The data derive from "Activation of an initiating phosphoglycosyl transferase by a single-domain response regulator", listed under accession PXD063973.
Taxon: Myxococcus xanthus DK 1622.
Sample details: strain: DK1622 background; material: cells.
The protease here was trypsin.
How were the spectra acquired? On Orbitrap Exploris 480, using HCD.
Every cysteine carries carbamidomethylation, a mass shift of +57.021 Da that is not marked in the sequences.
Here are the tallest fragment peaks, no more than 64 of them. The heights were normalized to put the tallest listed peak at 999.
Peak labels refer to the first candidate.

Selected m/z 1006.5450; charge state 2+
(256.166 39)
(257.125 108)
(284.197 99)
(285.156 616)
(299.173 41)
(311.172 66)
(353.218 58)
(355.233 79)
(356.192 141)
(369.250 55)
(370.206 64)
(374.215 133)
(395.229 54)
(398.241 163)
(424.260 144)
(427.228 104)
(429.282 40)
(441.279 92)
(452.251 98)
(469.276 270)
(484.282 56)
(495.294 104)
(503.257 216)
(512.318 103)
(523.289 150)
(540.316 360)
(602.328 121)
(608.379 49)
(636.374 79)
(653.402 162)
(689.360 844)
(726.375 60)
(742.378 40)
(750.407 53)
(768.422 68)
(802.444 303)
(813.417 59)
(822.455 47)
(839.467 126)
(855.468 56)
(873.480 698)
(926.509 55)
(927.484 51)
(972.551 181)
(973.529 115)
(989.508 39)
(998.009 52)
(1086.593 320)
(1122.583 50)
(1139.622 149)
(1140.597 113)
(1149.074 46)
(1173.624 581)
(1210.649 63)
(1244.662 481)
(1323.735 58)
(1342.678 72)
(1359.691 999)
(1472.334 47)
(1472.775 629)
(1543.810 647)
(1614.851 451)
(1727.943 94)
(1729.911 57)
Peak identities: 1359.691 y13, 689.360 y6, 873.480 y8, 1543.810 y15, 1472.775 y14, 285.156 b3, 1173.624 y11, 1244.662 y12, 1614.851 y16, 540.316 b6, 1086.593 y10, 802.444 y7, 469.276 b5, 503.257 y4, 972.551 y9, 398.241 b4, 653.402 b7, 523.289 b6-NH3, 374.215 y3, 839.467 b9, 602.328 y5, 512.318 a6, 284.197 internal VLA, 452.251 b5-NH3, 1727.943 y17, 355.233 internal VLAA, 636.374 b7-NH3, 768.422 b8, 1210.649 b13, 1323.735 b14, 855.468 y8-H2O, 369.250 internal LAAL, 1122.583 b12-NH3, 256.166 internal LAA
Leading candidate: GQVLAALDASNVAISVEQAR
Probability correct: 99%
Modifications: none
Mass error: +2.8 ppm
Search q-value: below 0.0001
Protein match: Efflux transporter, RND family, MFP subunit (MXAN_2968, Q1D846)
Taxon: Myxococcus xanthus
Measured neutral mass: 2011.075 Da